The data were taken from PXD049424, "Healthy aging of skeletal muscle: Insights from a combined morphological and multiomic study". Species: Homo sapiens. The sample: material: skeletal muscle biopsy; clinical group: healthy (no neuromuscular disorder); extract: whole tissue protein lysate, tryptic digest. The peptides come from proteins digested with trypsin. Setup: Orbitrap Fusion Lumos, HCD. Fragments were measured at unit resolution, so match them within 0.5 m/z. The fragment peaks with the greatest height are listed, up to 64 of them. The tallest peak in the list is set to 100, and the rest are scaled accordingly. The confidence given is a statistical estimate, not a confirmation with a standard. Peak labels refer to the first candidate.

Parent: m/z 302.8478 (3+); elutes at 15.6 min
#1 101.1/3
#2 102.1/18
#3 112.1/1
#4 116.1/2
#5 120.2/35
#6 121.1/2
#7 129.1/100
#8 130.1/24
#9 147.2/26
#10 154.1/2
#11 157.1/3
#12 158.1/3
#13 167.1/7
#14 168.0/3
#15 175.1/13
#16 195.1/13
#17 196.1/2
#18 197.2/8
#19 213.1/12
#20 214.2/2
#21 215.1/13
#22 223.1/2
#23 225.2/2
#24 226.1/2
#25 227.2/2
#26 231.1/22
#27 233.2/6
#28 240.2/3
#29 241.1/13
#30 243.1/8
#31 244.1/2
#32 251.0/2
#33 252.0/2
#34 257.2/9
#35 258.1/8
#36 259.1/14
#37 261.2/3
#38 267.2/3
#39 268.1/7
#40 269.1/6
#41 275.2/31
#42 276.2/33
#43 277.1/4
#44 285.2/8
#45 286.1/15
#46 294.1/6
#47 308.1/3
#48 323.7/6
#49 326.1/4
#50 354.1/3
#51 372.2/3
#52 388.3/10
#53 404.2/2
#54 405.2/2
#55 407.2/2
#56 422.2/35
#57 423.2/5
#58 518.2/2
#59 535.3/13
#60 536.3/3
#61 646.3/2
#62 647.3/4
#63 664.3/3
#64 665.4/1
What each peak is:
- 147.2: y1 +K
- 275.2: y2 +K
- 422.2: y3 +F
- 535.3: y4 +I
- 268.1: y4(2+)
- 664.3: y5 +E
- 372.2: b3 +IEE
- 129.1: y1-H2O
- 257.2: y2-H2O
- 388.3: y6-H2O(2+)
- 225.2: b2-H2O
- 354.1: b3-H2O
- 215.1: a2
- 120.2: imm(F)
- 423.2: y3+i
- 536.3: y4+i
- 665.4: y5+i
Peptide call: IEEIFKK (fairly high)
Modifications: none | Formula: C43H71N9O12 | Calculated mass: 905.5222 Da | Precursor error: -0.7 ppm | Share of listed intensity explained: 50% | Bonds covered: 5 of 6 | Observed mass: 905.522 Da | Stretches of unproven order: I1-E2